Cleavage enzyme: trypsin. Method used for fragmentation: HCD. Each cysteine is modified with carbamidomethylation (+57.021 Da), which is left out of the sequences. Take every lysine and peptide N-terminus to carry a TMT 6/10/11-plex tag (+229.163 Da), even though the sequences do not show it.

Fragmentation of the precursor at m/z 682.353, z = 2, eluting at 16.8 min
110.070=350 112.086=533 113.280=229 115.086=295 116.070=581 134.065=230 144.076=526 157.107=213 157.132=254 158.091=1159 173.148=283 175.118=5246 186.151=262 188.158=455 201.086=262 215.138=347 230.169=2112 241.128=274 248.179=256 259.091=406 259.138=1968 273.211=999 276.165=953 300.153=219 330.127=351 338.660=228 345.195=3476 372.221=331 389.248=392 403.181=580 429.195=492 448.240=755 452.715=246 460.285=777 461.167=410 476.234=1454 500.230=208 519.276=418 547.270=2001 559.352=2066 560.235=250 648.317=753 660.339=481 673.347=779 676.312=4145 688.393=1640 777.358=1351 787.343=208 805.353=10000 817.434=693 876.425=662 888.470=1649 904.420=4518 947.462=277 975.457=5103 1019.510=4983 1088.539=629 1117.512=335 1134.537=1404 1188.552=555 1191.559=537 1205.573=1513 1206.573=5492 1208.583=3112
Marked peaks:
112.086,immonium R-NH3
157.107,y1-H2O
158.091,y1-NH3
175.118,y1
201.086,internal AE
215.138,internal IT
230.169,tag ion
259.091,internal EE
259.138,y2-NH3
276.165,y2
300.153,internal EVA
330.127,internal AEE
345.195,b1
372.221,y3-NH3
389.248,y3
429.195,internal AEEV
448.240,a2
460.285,y4
461.167,internal MAEE
476.234,b2
519.276,a3
547.270,b3
559.352,y5
648.317,a4
673.347,p-H2O²⁺
676.312,b4
688.393,y6
777.358,a5
787.343,b5-H2O
805.353,b5
817.434,y7
876.425,a6
888.470,y8
904.420,b6
947.462,a7
975.457,b7
1019.510,y9
1088.539,b8
Potential peptides:
1. DMAEEVAITR, probability 0.99
Modifications: only the fixed ones
Molecular formula: C54[13C]4H99N14[15N]O20S
Calculated monoisotopic mass: 1362.7016 Da
Cleavages seen: 9 of 9
Neutral mass: 1362.691 Da
Stretches of unproven order: none